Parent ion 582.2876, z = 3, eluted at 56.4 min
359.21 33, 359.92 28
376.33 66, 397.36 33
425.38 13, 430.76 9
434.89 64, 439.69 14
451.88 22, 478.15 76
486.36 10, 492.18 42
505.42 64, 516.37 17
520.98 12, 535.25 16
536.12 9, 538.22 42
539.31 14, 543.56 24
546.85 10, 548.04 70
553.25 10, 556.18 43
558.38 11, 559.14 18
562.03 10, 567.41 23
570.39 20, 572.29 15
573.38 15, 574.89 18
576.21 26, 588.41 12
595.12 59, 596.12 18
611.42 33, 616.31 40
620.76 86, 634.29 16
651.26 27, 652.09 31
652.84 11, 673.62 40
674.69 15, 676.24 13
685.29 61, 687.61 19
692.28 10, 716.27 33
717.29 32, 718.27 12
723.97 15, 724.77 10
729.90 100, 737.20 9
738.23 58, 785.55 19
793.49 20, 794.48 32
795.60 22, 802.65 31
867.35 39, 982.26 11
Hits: {"[TMT6plex]-YC[Carbamidomethyl]NSLDEEEK[TMT6plex]": 0.99}
PTMs: a TMT 6/10/11-plex tag on the N-terminus, carbamidomethylation on C2 and a TMT 6/10/11-plex tag on K10
Error: +1.1 ppm
Explained intensity: 25%
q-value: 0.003
Source protein: Prickle-like protein 2 (Prickle2, Q80Y24)
Position in protein: 89-98
Organism: Mus musculus
Peaks accounted for:
  620.76 b_8++
  376.33 y_1
  505.42 y_2
  685.29 b_9++
  556.18 b_7++
  492.18 b_6++
  867.35 b_5
  634.29 y_3
  535.25 b_2-H2O
  439.69 y_5++
  553.25 b_2

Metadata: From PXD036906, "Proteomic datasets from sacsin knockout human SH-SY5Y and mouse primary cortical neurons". In terms of species, the sample is from Mus musculus. The digest was prepared with trypsin. Peptide fragmentation: CID. Fragment masses are of low resolution, good to about 0.5 m/z.